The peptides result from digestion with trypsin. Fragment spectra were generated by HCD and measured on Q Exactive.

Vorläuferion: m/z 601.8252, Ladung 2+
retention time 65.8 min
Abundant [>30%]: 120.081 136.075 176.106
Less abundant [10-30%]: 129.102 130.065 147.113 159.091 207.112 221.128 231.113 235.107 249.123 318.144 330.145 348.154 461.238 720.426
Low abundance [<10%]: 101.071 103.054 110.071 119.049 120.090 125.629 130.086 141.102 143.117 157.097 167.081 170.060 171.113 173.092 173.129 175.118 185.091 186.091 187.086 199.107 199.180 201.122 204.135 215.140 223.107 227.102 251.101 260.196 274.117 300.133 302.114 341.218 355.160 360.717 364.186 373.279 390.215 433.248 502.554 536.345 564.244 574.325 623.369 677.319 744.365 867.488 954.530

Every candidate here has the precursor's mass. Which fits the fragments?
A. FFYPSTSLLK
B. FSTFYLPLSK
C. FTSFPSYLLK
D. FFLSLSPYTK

FTSFPSYLLK, option C. How many b and y ions does each candidate match? 3 for A, 5 for B, 10 for C and 1 for D.

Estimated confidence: 99%
Fragment assignments: 120.081 = immonium F | 129.102 = y1-H2O | 130.086 = y1-NH3 | 136.075 = immonium Y | 147.113 = y1 | 157.097 = int. PS-CO | 167.081 = int. PS-H2O | 185.091 = int. PS | 207.112 = int. SF-CO | 221.128 = a2 | 223.107 = int. SY-CO | 231.113 = b2-H2O | 235.107 = int. SF | 249.123 = b2 | 251.101 = int. SY | 260.196 = y2 | 318.144 = b3-H2O | 330.145 = int. PSY-H2O | 348.154 = int. PSY | 360.717 = y6 2+ | 364.186 = int. SYL | 373.279 = y3 | 461.238 = int. PSYL | 536.345 = y4 | 574.325 = int. PSYLL | 623.369 = y5 | 720.426 = y6 | 867.488 = y7 | 954.530 = y8